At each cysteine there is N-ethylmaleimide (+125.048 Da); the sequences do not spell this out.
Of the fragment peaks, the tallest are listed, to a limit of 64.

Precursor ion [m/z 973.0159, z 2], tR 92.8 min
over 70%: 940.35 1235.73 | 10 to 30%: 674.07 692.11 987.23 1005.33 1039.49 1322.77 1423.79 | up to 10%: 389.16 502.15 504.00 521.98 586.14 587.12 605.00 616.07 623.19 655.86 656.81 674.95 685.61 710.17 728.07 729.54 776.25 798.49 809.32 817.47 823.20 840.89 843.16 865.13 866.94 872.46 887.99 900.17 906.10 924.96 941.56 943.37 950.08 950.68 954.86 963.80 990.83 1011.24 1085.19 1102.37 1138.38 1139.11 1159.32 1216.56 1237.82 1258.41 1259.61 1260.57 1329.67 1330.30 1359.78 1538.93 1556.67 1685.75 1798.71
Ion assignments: 389.16 = y3, 504.00 = b5-18, 521.98 = b5, 605.00 = b6-18, 616.07 = y5, 623.19 = b6, 692.11 = b7-18, 710.17 = b7, 729.54 = y6, 776.25 = y15^2+, 840.89 = y16^2+, 940.35 = y8, 987.23 = b10-18, 1005.33 = b10, 1039.49 = y9, 1138.38 = y10, 1216.56 = b12, 1235.73 = y11, 1322.77 = y12, 1329.67 = b13, 1423.79 = y13, 1556.67 = b15, 1685.75 = b16, 1798.71 = b17
Best match: TYEGATSPVVPNLNLEIK (confident)
Modifications: none; Elemental formula: C87H141N21O29; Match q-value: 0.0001; Precursor neutral mass: 1944.017 Da

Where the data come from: Digested with trypsin. These are CID spectra acquired on Orbitrap Fusion Lumos. Fragments were measured at unit resolution, so match them within 0.5 m/z.